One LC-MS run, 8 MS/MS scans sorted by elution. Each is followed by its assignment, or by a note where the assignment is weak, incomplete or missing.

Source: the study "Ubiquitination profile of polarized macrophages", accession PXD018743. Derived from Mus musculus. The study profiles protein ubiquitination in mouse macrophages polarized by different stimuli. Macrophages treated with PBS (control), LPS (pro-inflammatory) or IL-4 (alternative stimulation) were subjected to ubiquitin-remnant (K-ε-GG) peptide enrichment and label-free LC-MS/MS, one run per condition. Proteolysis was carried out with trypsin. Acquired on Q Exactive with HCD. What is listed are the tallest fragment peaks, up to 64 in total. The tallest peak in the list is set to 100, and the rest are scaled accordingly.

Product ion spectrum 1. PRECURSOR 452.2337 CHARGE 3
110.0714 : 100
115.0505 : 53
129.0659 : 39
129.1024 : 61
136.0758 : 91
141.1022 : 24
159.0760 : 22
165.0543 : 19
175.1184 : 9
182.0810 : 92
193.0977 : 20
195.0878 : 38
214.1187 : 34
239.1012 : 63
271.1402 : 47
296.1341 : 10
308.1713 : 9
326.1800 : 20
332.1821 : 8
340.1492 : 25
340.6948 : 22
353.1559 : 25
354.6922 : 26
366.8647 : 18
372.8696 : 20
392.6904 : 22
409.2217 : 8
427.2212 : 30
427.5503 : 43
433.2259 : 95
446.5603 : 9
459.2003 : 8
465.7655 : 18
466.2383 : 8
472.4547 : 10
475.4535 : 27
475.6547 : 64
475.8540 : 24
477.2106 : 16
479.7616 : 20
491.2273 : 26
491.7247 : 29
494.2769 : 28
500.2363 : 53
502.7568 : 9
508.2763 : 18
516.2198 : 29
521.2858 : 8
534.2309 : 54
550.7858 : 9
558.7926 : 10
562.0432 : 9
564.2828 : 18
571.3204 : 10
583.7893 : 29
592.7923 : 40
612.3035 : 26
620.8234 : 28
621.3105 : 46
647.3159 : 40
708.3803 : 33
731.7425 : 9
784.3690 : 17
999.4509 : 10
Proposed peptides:
1) LK[GG]TNHIGHTGY | 0.99
From protein: Small ribosomal subunit protein RACK1 (Rack1, P68040) | Residues: 184-194 | Neutral mass: 1353.679 Da | Order not shown by the fragments: T3-N4
Fragment ions:
110.0714 : 100 [Imm-H]
115.0505 : 53 [?]
129.0659 : 39 [?]
129.1024 : 61 [?]
136.0758 : 91 [Imm-Y]
141.1022 : 24 [?]
159.0760 : 22 [internal TG]
165.0543 : 19 [?]
175.1184 : 9 [?]
182.0810 : 92 [y1]
193.0977 : 20 [?]
195.0878 : 38 [internal GH]
214.1187 : 34 [?]
239.1012 : 63 [y2]
271.1402 : 47 [?]
296.1341 : 10 [internal GHT]
308.1713 : 9 [internal HIG]
326.1800 : 20 [?]
332.1821 : 8 [?]
340.1492 : 25 [y3]
340.6948 : 22 [?]
353.1559 : 25 [internal TNH]
354.6922 : 26 [b5++]
366.8647 : 18 [?]
372.8696 : 20 [?]
392.6904 : 22 [y7++]
409.2217 : 8 [internal IGHT]
427.2212 : 30 [?]
427.5503 : 43 [?]
433.2259 : 95 [?]
446.5603 : 9 [precursor-NH3+++]
459.2003 : 8 [y4-H2O]
465.7655 : 18 [?]
466.2383 : 8 [internal TNHI]
472.4547 : 10 [?]
475.4535 : 27 [?]
475.6547 : 64 [?]
475.8540 : 24 [?]
477.2106 : 16 [y4]
479.7616 : 20 [?]
491.2273 : 26 [y9-H2O++]
491.7247 : 29 [y9-NH3++]
494.2769 : 28 [?]
500.2363 : 53 [y9++]
502.7568 : 9 [?]
508.2763 : 18 [b8++]
516.2198 : 29 [y5-H2O]
521.2858 : 8 [?]
534.2309 : 54 [y5]
550.7858 : 9 [?]
558.7926 : 10 [b9++]
562.0432 : 9 [?]
564.2828 : 18 [?]
571.3204 : 10 [b4]
583.7893 : 29 [?]
592.7923 : 40 [?]
612.3035 : 26 [y10-H2O++]
620.8234 : 28 [?]
621.3105 : 46 [y10++]
647.3159 : 40 [y6]
708.3803 : 33 [b5]
731.7425 : 9 [?]
784.3690 : 17 [y7]
999.4509 : 10 [y9]

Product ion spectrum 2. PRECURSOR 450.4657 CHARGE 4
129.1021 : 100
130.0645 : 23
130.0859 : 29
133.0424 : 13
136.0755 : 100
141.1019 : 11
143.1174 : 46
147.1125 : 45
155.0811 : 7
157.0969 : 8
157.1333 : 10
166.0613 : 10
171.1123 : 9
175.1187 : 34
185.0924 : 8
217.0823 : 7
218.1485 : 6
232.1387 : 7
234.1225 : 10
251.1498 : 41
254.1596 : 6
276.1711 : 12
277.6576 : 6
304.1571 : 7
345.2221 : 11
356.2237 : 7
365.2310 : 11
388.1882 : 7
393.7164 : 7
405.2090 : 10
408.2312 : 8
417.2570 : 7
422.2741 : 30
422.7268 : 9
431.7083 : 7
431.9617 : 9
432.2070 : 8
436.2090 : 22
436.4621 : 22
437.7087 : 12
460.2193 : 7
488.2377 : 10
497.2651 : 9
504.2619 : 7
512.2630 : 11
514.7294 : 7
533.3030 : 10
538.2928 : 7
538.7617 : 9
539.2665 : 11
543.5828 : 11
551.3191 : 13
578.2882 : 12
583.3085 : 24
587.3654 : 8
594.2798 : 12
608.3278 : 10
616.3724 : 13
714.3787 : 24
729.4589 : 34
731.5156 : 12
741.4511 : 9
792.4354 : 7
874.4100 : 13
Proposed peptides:
1) LHK[GG]DN[Deamidated]TTC[Carbamidomethyl]YEFKK | 0.90
From protein: Prolow-density lipoprotein receptor-related protein 1 (Lrp1, Q91ZX7) | Residues: 1572-1584 | Neutral mass: 1797.834 Da | Order not shown by the fragments: L1-H2, K3-N5, F11-K12
Fragment ions:
129.1021 : 100 [y1-H2O]
130.0645 : 23 [?]
130.0859 : 29 [y1-NH3]
133.0424 : 13 [Imm-C(cam)]
136.0755 : 100 [Imm-Y]
141.1019 : 11 [?]
143.1174 : 46 [?]
147.1125 : 45 [y1]
155.0811 : 7 [?]
157.0969 : 8 [?]
157.1333 : 10 [?]
166.0613 : 10 [?]
171.1123 : 9 [?]
175.1187 : 34 [?]
185.0924 : 8 [?]
217.0823 : 7 [?]
218.1485 : 6 [?]
232.1387 : 7 [?]
234.1225 : 10 [?]
251.1498 : 41 [b2]
254.1596 : 6 [?]
276.1711 : 12 [?]
277.6576 : 6 [?]
304.1571 : 7 [?]
345.2221 : 11 [?]
356.2237 : 7 [?]
365.2310 : 11 [?]
388.1882 : 7 [?]
393.7164 : 7 [?]
405.2090 : 10 [?]
408.2312 : 8 [?]
417.2570 : 7 [?]
422.2741 : 30 [y3]
422.7268 : 9 [?]
431.7083 : 7 [?]
431.9617 : 9 [?]
432.2070 : 8 [?]
436.2090 : 22 [?]
436.4621 : 22 [?]
437.7087 : 12 [y6++]
460.2193 : 7 [?]
488.2377 : 10 [y7++]
497.2651 : 9 [?]
504.2619 : 7 [?]
512.2630 : 11 [?]
514.7294 : 7 [?]
533.3030 : 10 [y4-H2O]
538.2928 : 7 [?]
538.7617 : 9 [y8++]
539.2665 : 11 [y8++ isotope]
543.5828 : 11 [?]
551.3191 : 13 [y4]
578.2882 : 12 [?]
583.3085 : 24 [?]
587.3654 : 8 [?]
594.2798 : 12 [?]
608.3278 : 10 [?]
616.3724 : 13 [?]
714.3787 : 24 [y5]
729.4589 : 34 [?]
731.5156 : 12 [?]
741.4511 : 9 [?]
792.4354 : 7 [?]
874.4100 : 13 [y6]

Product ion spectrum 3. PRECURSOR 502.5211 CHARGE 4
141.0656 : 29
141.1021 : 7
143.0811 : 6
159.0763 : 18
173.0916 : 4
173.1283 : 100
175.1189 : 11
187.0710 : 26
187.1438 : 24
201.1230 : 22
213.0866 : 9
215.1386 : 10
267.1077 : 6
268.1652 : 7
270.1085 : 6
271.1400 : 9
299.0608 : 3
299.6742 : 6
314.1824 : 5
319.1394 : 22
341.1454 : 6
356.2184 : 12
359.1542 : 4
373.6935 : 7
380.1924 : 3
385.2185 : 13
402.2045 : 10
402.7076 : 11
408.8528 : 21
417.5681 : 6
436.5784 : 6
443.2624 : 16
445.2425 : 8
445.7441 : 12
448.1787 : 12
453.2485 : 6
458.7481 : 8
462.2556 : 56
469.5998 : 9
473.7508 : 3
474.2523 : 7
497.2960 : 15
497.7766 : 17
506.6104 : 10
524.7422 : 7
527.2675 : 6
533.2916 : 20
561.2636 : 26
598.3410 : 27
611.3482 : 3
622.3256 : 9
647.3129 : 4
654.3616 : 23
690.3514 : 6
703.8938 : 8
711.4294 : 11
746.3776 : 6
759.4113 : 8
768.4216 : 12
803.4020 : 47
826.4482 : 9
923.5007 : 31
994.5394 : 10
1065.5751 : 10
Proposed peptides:
1) AN[Deamidated]ATIEVK[GG]AAPDITGHKR | 0.90
From protein: Neuroplastin (Nptn, P97300) | Residues: 227-244 | Neutral mass: 2006.055 Da | Order not shown by the fragments: A1-N2, A3-T4, G15-K17
Fragment ions:
141.0656 : 29 [?]
141.1021 : 7 [?]
143.0811 : 6 [internal AA]
159.0763 : 18 [a2]
173.0916 : 4 [internal AT]
173.1283 : 100 [?]
175.1189 : 11 [y1]
187.0710 : 26 [b2]
187.1438 : 24 [internal TI-CO]
201.1230 : 22 [?]
213.0866 : 9 [internal PD]
215.1386 : 10 [internal TI]
267.1077 : 6 [?]
268.1652 : 7 [?]
270.1085 : 6 [?]
271.1400 : 9 [?]
299.0608 : 3 [?]
299.6742 : 6 [y5++]
314.1824 : 5 [internal K[GG]A]
319.1394 : 22 [?]
341.1454 : 6 [b4-H2O]
356.2184 : 12 [y6++]
359.1542 : 4 [b4]
373.6935 : 7 [?]
380.1924 : 3 [?]
385.2185 : 13 [internal K[GG]AA]
402.2045 : 10 [?]
402.7076 : 11 [?]
408.8528 : 21 [?]
417.5681 : 6 [?]
436.5784 : 6 [y11+++]
443.2624 : 16 [?]
445.2425 : 8 [?]
445.7441 : 12 [?]
448.1787 : 12 [?]
453.2485 : 6 [y8-H2O++]
458.7481 : 8 [?]
462.2556 : 56 [y8++]
469.5998 : 9 [y12+++]
473.7508 : 3 [?]
474.2523 : 7 [?]
497.2960 : 15 [y4]
497.7766 : 17 [y9++]
506.6104 : 10 [?]
524.7422 : 7 [?]
527.2675 : 6 [?]
533.2916 : 20 [y10++]
561.2636 : 26 [?]
598.3410 : 27 [y5]
611.3482 : 3 [?]
622.3256 : 9 [?]
647.3129 : 4 [?]
654.3616 : 23 [y11++]
690.3514 : 6 [?]
703.8938 : 8 [y12++]
711.4294 : 11 [y6]
746.3776 : 6 [?]
759.4113 : 8 [y13-H2O++]
768.4216 : 12 [y13++]
803.4020 : 47 [?]
826.4482 : 9 [y7]
923.5007 : 31 [y8]
994.5394 : 10 [y9]
1065.5751 : 10 [y10]

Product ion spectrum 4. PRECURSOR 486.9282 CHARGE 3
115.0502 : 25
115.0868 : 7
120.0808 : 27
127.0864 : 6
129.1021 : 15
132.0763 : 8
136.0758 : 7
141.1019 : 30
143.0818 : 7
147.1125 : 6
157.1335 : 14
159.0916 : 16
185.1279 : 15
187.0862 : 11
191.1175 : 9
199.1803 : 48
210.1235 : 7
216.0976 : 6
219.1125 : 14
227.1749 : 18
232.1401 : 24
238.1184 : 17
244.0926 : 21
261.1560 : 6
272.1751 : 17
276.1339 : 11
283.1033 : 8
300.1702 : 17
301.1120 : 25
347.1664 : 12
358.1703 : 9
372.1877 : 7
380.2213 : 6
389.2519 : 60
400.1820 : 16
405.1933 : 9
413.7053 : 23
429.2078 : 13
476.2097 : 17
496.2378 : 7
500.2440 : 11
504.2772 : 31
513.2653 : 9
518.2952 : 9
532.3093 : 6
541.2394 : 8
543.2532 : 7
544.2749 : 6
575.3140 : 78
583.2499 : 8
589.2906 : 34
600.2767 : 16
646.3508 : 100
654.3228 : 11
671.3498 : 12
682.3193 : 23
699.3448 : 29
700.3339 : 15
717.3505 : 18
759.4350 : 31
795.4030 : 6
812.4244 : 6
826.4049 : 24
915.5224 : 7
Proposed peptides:
1) LWNEGVLAADK[GG]K via the M+1 peak | 0.80
2) LWNEGVLAADKK[GG] via the M+1 peak | 0.10
From protein: Neutrophil cytosol factor 2 (Ncf2, O70145) | Residues: 9-20 | Neutral mass: 1457.763 Da (M+1 peak)
Fragment ions (best match):
115.0502 : 25 [?]
115.0868 : 7 [internal AA-CO]
120.0808 : 27 [?]
127.0864 : 6 [?]
129.1021 : 15 [y1-H2O]
132.0763 : 8 [?]
136.0758 : 7 [?]
141.1019 : 30 [?]
143.0818 : 7 [internal AA]
147.1125 : 6 [y1]
157.1335 : 14 [internal LA-CO]
159.0916 : 16 [Imm-W]
185.1279 : 15 [internal LA]
187.0862 : 11 [?]
191.1175 : 9 [?]
199.1803 : 48 [?]
210.1235 : 7 [?]
216.0976 : 6 [internal NE-CO]
219.1125 : 14 [?]
227.1749 : 18 [?]
232.1401 : 24 [?]
238.1184 : 17 [?]
244.0926 : 21 [internal NE]
261.1560 : 6 [?]
272.1751 : 17 [a2]
276.1339 : 11 [?]
283.1033 : 8 [internal NEG-H2O]
300.1702 : 17 [b2]
301.1120 : 25 [internal NEG]
347.1664 : 12 [?]
358.1703 : 9 [internal DK[GG]]
372.1877 : 7 [?]
380.2213 : 6 [y6++]
389.2519 : 60 [y2]
400.1820 : 16 [internal NEGV]
405.1933 : 9 [?]
413.7053 : 23 [?]
429.2078 : 13 [internal ADK[GG]]
476.2097 : 17 [?]
496.2378 : 7 [?]
500.2440 : 11 [internal AADK[GG]]
504.2772 : 31 [y3]
513.2653 : 9 [?]
518.2952 : 9 [?]
532.3093 : 6 [?]
541.2394 : 8 [?]
543.2532 : 7 [b4]
544.2749 : 6 [?]
575.3140 : 78 [y4]
583.2499 : 8 [b5-NH3]
589.2906 : 34 [?]
600.2767 : 16 [b5]
646.3508 : 100 [y5]
654.3228 : 11 [?]
671.3498 : 12 [a6]
682.3193 : 23 [b6-NH3]
699.3448 : 29 [b6]
700.3339 : 15 [?]
717.3505 : 18 [?]
759.4350 : 31 [y6]
795.4030 : 6 [b7-NH3]
812.4244 : 6 [b7]
826.4049 : 24 [?]
915.5224 : 7 [y8]

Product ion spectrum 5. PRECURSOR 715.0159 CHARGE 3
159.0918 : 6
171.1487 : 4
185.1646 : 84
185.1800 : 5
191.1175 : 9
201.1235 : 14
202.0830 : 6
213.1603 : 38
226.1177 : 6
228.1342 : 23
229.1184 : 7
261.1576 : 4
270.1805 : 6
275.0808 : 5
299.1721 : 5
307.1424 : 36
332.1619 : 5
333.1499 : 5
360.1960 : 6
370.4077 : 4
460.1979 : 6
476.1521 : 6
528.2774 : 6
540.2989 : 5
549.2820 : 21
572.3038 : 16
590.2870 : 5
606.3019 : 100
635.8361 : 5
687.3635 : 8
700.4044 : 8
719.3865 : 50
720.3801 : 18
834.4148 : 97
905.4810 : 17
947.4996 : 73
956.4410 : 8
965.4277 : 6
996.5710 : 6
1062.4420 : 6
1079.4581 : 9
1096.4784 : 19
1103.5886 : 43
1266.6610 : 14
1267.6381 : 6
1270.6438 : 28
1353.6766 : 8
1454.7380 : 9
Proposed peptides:
1) VISNNC[Carbamidomethyl]TSYGVLDIGK[GG]C[Carbamidomethyl]K via the M+1 peak | 0.99
From protein: Platelet glycoprotein 4 (Cd36, Q08857) | Residues: 317-334 | Neutral mass: 2142.026 Da (M+1 peak) | Order not shown by the fragments: V1-I2, S3-N5, C17-K18
Fragment ions:
159.0918 : 6 [?]
171.1487 : 4 [?]
185.1646 : 84 [a2]
185.1800 : 5 [?]
191.1175 : 9 [?]
201.1235 : 14 [internal IS]
202.0830 : 6 [internal SN]
213.1603 : 38 [b2]
226.1177 : 6 [?]
228.1342 : 23 [?]
229.1184 : 7 [internal LD]
261.1576 : 4 [?]
270.1805 : 6 [internal GVL]
275.0808 : 5 [internal NC[Carbamidomethyl]]
299.1721 : 5 [?]
307.1424 : 36 [y2]
332.1619 : 5 [?]
333.1499 : 5 [?]
360.1960 : 6 [y5++]
370.4077 : 4 [?]
460.1979 : 6 [internal GK[GG]C[Carbamidomethyl]]
476.1521 : 6 [?]
528.2774 : 6 [b5]
540.2989 : 5 [?]
549.2820 : 21 [y3]
572.3038 : 16 [?]
590.2870 : 5 [?]
606.3019 : 100 [y4]
635.8361 : 5 [?]
687.3635 : 8 [?]
700.4044 : 8 [?]
719.3865 : 50 [y5]
720.3801 : 18 [?]
834.4148 : 97 [y6]
905.4810 : 17 [?]
947.4996 : 73 [y7]
956.4410 : 8 [y16-H2O++]
965.4277 : 6 [?]
996.5710 : 6 [?]
1062.4420 : 6 [?]
1079.4581 : 9 [b10-NH3]
1096.4784 : 19 [b10]
1103.5886 : 43 [y9]
1266.6610 : 14 [y10]
1267.6381 : 6 [?]
1270.6438 : 28 [?]
1353.6766 : 8 [y11]
1454.7380 : 9 [y12]

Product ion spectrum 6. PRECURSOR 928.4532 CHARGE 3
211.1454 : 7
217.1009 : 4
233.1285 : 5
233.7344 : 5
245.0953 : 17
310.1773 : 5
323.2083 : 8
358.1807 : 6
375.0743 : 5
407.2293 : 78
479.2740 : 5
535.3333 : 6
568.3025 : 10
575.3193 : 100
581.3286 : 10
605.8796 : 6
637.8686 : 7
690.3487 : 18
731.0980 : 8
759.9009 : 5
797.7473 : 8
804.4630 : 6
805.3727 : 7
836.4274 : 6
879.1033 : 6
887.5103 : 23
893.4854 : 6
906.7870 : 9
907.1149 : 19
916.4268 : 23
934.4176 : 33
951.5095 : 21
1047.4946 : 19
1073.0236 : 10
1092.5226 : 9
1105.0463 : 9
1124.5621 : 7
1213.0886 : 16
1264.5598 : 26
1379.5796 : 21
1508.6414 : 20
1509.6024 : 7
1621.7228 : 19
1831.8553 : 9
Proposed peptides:
1) M[Oxidation]PLK[GG]TLHPLLEDGC[Carbamidomethyl]IEDDPAPYK via the M+1 peak | 0.98
From protein: E3 ubiquitin-protein ligase RNF213 (Rnf213, E9Q555) | Residues: 2816-2838 | Neutral mass: 2782.338 Da (M+1 peak) | Order not shown by the fragments: K4-H7, P8-L9, G13-C14, P19-A20, Y22-K23
Fragment ions:
211.1454 : 7 [internal PL]
217.1009 : 4 [a2]
233.1285 : 5 [?]
233.7344 : 5 [?]
245.0953 : 17 [b2]
310.1773 : 5 [y2]
323.2083 : 8 [?]
358.1807 : 6 [b3]
375.0743 : 5 [?]
407.2293 : 78 [y3]
479.2740 : 5 [?]
535.3333 : 6 [?]
568.3025 : 10 [internal PLLED]
575.3193 : 100 [y5]
581.3286 : 10 [b9++]
605.8796 : 6 [?]
637.8686 : 7 [b10++]
690.3487 : 18 [y6]
731.0980 : 8 [?]
759.9009 : 5 [b12++]
797.7473 : 8 [?]
804.4630 : 6 [?]
805.3727 : 7 [y7]
836.4274 : 6 [?]
879.1033 : 6 [y22+++]
887.5103 : 23 [b7-CH4SO]
893.4854 : 6 [?]
906.7870 : 9 [precursor-CH4SO+++]
907.1149 : 19 [precursor-CH4SO+++ isotope]
916.4268 : 23 [y16++]
934.4176 : 33 [y8]
951.5095 : 21 [b7]
1047.4946 : 19 [y9]
1073.0236 : 10 [?]
1092.5226 : 9 [?]
1105.0463 : 9 [?]
1124.5621 : 7 [?]
1213.0886 : 16 [y20++]
1264.5598 : 26 [y11]
1379.5796 : 21 [y12]
1508.6414 : 20 [y13]
1509.6024 : 7 [?]
1621.7228 : 19 [y14]
1831.8553 : 9 [y16]

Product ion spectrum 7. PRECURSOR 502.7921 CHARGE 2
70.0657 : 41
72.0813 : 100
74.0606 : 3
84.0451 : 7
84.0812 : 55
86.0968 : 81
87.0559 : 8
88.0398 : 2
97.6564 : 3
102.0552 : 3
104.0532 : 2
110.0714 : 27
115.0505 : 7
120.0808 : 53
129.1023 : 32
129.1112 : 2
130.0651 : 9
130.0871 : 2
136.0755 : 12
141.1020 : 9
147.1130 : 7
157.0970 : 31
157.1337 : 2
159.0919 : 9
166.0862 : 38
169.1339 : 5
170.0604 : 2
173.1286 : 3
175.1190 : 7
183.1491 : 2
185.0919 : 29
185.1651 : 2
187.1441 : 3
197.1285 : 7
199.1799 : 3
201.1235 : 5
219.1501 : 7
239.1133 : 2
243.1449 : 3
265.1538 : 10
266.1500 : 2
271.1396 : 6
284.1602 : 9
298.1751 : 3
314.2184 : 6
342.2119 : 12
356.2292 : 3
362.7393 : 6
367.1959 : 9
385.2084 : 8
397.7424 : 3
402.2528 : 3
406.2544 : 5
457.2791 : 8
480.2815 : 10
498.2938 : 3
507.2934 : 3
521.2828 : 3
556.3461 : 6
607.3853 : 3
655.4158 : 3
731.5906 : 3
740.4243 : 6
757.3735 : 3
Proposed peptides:
1) SPVTIK[GG]VF | 0.99
From protein: Mixed lineage kinase domain-like protein (Mlkl, Q9D2Y4) | Residues: 214-221 | Neutral mass: 1003.570 Da | Order not shown by the fragments: S1-P2
Fragment ions:
70.0657 : 41 [Imm-P]
72.0813 : 100 [Imm-V]
74.0606 : 3 [Imm-T]
84.0451 : 7 [?]
84.0812 : 55 [?]
86.0968 : 81 [Imm-L/I]
87.0559 : 8 [?]
88.0398 : 2 [?]
97.6564 : 3 [?]
102.0552 : 3 [?]
104.0532 : 2 [?]
110.0714 : 27 [?]
115.0505 : 7 [?]
120.0808 : 53 [Imm-F]
129.1023 : 32 [?]
129.1112 : 2 [?]
130.0651 : 9 [?]
130.0871 : 2 [?]
136.0755 : 12 [?]
141.1020 : 9 [?]
147.1130 : 7 [?]
157.0970 : 31 [a2]
157.1337 : 2 [?]
159.0919 : 9 [?]
166.0862 : 38 [y1]
169.1339 : 5 [internal PV-CO]
170.0604 : 2 [?]
173.1286 : 3 [internal VT-CO]
175.1190 : 7 [?]
183.1491 : 2 [?]
185.0919 : 29 [b2]
185.1651 : 2 [?]
187.1441 : 3 [?]
197.1285 : 7 [internal PV]
199.1799 : 3 [?]
201.1235 : 5 [internal VT]
219.1501 : 7 [?]
239.1133 : 2 [?]
243.1449 : 3 [?]
265.1538 : 10 [y2]
266.1500 : 2 [b3-H2O]
271.1396 : 6 [?]
284.1602 : 9 [b3]
298.1751 : 3 [internal PVT]
314.2184 : 6 [internal K[GG]V-CO]
342.2119 : 12 [internal K[GG]V]
356.2292 : 3 [internal IK[GG]]
362.7393 : 6 [?]
367.1959 : 9 [b4-H2O]
385.2084 : 8 [b4]
397.7424 : 3 [?]
402.2528 : 3 [?]
406.2544 : 5 [?]
457.2791 : 8 [internal TIK[GG]]
480.2815 : 10 [b5-H2O]
498.2938 : 3 [b5]
507.2934 : 3 [y3]
521.2828 : 3 [?]
556.3461 : 6 [internal VTIK[GG]]
607.3853 : 3 [?]
655.4158 : 3 [?]
731.5906 : 3 [?]
740.4243 : 6 [b6]
757.3735 : 3 [?]

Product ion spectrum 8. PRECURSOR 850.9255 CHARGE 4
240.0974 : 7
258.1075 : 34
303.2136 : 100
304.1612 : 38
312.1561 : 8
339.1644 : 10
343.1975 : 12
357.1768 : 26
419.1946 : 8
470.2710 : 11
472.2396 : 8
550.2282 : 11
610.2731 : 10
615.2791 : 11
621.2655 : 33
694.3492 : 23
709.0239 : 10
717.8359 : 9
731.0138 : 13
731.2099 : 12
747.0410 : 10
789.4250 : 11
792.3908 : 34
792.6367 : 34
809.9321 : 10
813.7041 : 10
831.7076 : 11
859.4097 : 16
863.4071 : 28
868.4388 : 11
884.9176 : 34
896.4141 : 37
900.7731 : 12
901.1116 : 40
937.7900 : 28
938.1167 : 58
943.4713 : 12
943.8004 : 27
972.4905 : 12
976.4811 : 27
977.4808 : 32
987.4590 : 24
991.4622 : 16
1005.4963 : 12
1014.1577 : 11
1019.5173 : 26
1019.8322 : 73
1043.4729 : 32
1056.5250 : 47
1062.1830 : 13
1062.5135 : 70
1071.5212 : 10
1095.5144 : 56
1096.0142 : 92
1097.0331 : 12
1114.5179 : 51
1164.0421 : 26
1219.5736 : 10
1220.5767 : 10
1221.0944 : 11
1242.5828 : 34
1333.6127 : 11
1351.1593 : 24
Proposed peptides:
1) TLQEVQFLLHPK[GG]DHENIQAFSDEFDKR via the M+2 peak | 0.98
From protein: Protein mono-ADP-ribosyltransferase PARP14 (Parp14, Q2EMV9) | Residues: 1175-1201 | Neutral mass: 3399.673 Da (M+2 peak) | Order not shown by the fragments: T1-L2, F7-L8, P11-I17, S21-D22, E23-D25, K26-R27
Fragment ions:
240.0974 : 7 [?]
258.1075 : 34 [?]
303.2136 : 100 [y2]
304.1612 : 38 [?]
312.1561 : 8 [?]
339.1644 : 10 [y5-NH3++]
343.1975 : 12 [b3]
357.1768 : 26 [internal QEV]
419.1946 : 8 [?]
470.2710 : 11 [?]
472.2396 : 8 [b4]
550.2282 : 11 [?]
610.2731 : 10 [?]
615.2791 : 11 [?]
621.2655 : 33 [?]
694.3492 : 23 [y5]
709.0239 : 10 [?]
717.8359 : 9 [?]
731.0138 : 13 [?]
731.2099 : 12 [?]
747.0410 : 10 [?]
789.4250 : 11 [?]
792.3908 : 34 [?]
792.6367 : 34 [?]
809.9321 : 10 [?]
813.7041 : 10 [?]
831.7076 : 11 [?]
859.4097 : 16 [y14-H2O++]
863.4071 : 28 [?]
868.4388 : 11 [?]
884.9176 : 34 [?]
896.4141 : 37 [y7]
900.7731 : 12 [y21+++]
901.1116 : 40 [y21+++ isotope]
937.7900 : 28 [?]
938.1167 : 58 [?]
943.4713 : 12 [y22+++]
943.8004 : 27 [y22+++ isotope]
972.4905 : 12 [?]
976.4811 : 27 [y23+++]
977.4808 : 32 [?]
987.4590 : 24 [?]
991.4622 : 16 [?]
1005.4963 : 12 [?]
1014.1577 : 11 [?]
1019.5173 : 26 [y24+++]
1019.8322 : 73 [?]
1043.4729 : 32 [y8]
1056.5250 : 47 [?]
1062.1830 : 13 [y25+++]
1062.5135 : 70 [y25+++ isotope]
1071.5212 : 10 [?]
1095.5144 : 56 [y17++]
1096.0142 : 92 [y17++ isotope]
1097.0331 : 12 [?]
1114.5179 : 51 [y9]
1164.0421 : 26 [y18++]
1219.5736 : 10 [?]
1220.5767 : 10 [y19++]
1221.0944 : 11 [?]
1242.5828 : 34 [y10]
1333.6127 : 11 [?]
1351.1593 : 24 [?]